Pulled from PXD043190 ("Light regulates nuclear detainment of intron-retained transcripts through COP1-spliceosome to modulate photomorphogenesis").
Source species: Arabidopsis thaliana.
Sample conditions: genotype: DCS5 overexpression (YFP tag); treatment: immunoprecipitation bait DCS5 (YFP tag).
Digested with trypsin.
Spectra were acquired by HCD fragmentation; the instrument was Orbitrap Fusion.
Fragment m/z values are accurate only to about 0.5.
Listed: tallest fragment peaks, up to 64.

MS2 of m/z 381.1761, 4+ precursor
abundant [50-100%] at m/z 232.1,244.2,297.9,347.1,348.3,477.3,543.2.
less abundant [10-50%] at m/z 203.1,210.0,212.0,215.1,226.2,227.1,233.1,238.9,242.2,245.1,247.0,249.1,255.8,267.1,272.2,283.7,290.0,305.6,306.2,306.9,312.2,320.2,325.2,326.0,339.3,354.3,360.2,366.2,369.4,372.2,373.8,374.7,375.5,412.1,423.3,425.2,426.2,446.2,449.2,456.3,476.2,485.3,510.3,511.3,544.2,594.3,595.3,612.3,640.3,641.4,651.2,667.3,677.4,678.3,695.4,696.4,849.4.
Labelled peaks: y2 = 232.1, y3 = 347.1, y4 = 510.3, y4^2 = 255.8, b3 = 423.3, b5 = 594.3, b5^2 = 297.9, b6 = 695.4, b6^2 = 348.3, b8 = 849.4, b6-H2O^2 = 339.3, y4 isotope = 511.3, b5 isotope = 595.3, b6 isotope = 696.4
Proposed peptide: REHGNTPGYYDGR (0.99)
PTMs: none
Monoisotopic mass: 1520.6757 Da
Matched intensity: 36%
Bond coverage: 7 of 12
Neutral mass: 1520.675 Da
Residues whose order the peaks leave open: R1-H3, G4-N5, P7-G8, G12-R13